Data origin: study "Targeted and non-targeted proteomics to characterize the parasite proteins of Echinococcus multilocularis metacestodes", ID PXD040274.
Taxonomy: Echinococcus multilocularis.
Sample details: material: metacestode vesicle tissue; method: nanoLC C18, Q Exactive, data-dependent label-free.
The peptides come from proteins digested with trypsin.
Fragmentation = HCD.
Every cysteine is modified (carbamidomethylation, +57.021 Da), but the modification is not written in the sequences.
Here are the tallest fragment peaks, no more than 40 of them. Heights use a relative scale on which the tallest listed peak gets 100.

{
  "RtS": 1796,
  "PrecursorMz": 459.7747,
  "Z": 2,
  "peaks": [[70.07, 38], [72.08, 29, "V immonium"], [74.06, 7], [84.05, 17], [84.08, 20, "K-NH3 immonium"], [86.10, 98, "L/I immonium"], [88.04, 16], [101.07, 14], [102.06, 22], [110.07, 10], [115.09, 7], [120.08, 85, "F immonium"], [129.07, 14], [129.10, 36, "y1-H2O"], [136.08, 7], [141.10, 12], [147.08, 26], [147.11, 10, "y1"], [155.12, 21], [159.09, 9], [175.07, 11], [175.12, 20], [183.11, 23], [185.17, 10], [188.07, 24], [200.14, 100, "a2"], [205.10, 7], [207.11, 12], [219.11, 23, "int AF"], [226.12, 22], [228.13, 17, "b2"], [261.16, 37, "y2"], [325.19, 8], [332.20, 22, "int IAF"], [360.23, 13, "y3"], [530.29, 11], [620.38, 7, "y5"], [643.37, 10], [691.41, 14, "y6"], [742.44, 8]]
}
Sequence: NIAFLVNK
Est. probability: 99%
Alternatives: n/a
Modified residues: none; Formula: C43H71N11O11; Explained intensity: 57%; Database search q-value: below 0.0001; Organism: Echinococcus multilocularis; Observed mass: 917.535 Da